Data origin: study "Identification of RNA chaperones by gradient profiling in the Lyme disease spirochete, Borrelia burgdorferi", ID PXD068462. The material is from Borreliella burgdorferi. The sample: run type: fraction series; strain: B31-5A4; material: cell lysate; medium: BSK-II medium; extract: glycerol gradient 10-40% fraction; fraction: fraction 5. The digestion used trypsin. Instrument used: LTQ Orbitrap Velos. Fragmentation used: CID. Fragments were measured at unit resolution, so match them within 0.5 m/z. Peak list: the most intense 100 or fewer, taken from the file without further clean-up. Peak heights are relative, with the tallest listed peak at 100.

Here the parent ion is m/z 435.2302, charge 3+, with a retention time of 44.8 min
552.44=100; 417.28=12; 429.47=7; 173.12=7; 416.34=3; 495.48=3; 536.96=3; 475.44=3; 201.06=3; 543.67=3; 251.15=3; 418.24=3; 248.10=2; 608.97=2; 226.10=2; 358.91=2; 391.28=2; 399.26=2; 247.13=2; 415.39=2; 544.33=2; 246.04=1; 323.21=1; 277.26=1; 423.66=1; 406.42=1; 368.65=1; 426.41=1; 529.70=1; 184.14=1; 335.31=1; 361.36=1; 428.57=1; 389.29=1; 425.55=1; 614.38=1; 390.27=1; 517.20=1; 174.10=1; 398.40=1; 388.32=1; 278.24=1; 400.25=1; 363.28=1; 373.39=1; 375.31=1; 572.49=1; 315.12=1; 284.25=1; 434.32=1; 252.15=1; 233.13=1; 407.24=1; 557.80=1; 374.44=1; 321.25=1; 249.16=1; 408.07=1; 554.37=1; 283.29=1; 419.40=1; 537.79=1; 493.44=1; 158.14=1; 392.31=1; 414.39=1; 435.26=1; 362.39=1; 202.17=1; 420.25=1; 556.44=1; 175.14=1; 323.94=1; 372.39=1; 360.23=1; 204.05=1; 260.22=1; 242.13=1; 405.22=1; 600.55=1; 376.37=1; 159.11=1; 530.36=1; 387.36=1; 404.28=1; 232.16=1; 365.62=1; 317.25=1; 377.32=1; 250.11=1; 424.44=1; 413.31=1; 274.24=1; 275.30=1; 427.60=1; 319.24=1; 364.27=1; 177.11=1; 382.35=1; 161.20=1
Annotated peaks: 495.48 y8^2+, 552.44 y9^2+ +N, 608.97 y10^2+ +L, 201.06 b2 +SL, 173.12 a2, 429.47 precursor-H2O^3+
Candidate: SLNC[Carbamidomethyl]LAKENVR (99%)
Calculated monoisotopic mass: 1302.6714 Da; Precursor error: -2.0 ppm; Share of listed intensity explained: 61%; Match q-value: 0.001; Source protein: DNA-directed RNA polymerase subunit alpha (rpoA, O51455); Neutral mass: 1302.669 Da; Residues whose order the peaks leave open: C4-R11